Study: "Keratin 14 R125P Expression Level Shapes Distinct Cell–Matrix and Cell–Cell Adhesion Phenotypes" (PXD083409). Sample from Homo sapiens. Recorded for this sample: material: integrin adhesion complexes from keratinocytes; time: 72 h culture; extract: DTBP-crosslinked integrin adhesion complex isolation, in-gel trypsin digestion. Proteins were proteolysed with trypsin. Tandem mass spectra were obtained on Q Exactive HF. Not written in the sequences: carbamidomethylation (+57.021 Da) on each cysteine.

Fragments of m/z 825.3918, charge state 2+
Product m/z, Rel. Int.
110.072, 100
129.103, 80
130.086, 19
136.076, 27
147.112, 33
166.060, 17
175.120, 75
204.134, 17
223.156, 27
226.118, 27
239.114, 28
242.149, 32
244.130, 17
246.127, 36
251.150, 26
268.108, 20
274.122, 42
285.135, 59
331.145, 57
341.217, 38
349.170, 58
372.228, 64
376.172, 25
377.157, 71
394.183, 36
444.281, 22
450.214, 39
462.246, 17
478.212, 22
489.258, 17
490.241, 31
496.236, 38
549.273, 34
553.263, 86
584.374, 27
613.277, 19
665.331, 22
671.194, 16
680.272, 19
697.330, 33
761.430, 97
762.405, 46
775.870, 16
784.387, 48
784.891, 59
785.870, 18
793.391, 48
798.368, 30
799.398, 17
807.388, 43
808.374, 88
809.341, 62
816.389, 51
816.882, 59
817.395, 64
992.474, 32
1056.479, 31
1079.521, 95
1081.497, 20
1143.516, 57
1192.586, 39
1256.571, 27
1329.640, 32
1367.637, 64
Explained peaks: y1 +R 175.120; y3 +M(ox)Q 450.214; y4 +Y 613.277; y8 1056.479; y9 +S 1143.516; y11++ +HL 697.330; b3 +QQH 394.183; y8-CH4SO 992.474; y11-CH4SO++ 665.331; b2-H2O 239.114; b3-H2O 376.172; b3-NH3 377.157; b4-H2O 489.258; b4-NH3 490.241; precursor-CH4SO++ 793.391; precursor-H2O++ 816.389; precursor-NH3++ 816.882; immonium H 110.072; immonium Y 136.076
Call: QQHLSSLQDYM(ox)QR - 0.99
Mods: oxidation on M11 | Elemental formula: C68H108N22O24S | Monoisotopic mass: 1648.7628 Da | Share of listed intensity explained: 31% | Bonds covered: 7 of 12 | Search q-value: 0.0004 | From protein: Periplakin (PPL, O60437) | Measured neutral mass: 1648.769 Da | Order not shown by the fragments: S6-D9, M11-Q12